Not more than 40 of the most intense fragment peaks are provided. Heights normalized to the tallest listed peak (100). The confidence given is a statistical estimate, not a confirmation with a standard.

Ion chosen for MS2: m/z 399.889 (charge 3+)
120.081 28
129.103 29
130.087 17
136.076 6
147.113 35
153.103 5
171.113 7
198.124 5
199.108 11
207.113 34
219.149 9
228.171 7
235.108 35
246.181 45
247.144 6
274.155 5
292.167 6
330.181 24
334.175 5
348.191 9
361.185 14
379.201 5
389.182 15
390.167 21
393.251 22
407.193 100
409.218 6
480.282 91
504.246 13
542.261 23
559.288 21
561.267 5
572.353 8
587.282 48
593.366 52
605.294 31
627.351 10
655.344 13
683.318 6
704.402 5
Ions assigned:
147.113: y1
246.181: y2
393.251: y3
480.282: y4
593.366: y5
292.167: b2
407.193: b3
504.246: b4
605.294: b5
129.103: y1-H2O
130.087: y1-NH3
228.171: y2-H2O
274.155: b2-H2O
389.182: b3-H2O
390.167: b3-NH3
587.282: b5-H2O
379.201: a3
171.113: internal-PT-CO
199.108: internal-PT
207.113: internal-SF-CO
219.149: internal-FV-CO
235.108: internal-SF
247.144: internal-FV
330.181: internal-LSF-H2O
334.175: internal-SFV
348.191: internal-LSF
120.081: imm F
136.076: imm Y
Proposed sequence: KYDPTLSFVK [secure, 99%]
Elemental formula: C57H88N12O16
Backbone bonds with an ion: 8 of 9
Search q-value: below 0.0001
Protein's organism: Trichoplusia ni

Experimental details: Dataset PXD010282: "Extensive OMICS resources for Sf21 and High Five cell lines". The study covers Spodoptera frugiperda and Trichoplusia ni. Conditions of this sample: strain: High Five; material: cells; extract: tryptic peptides, high pH reversed-phase prefractionated; method: MaxQuant Andromeda peak list, HCD FTMS. Proteins were subjected to digestion with trypsin. Fragment peaks have been charge-reduced to 1+ wherever their charge could be determined.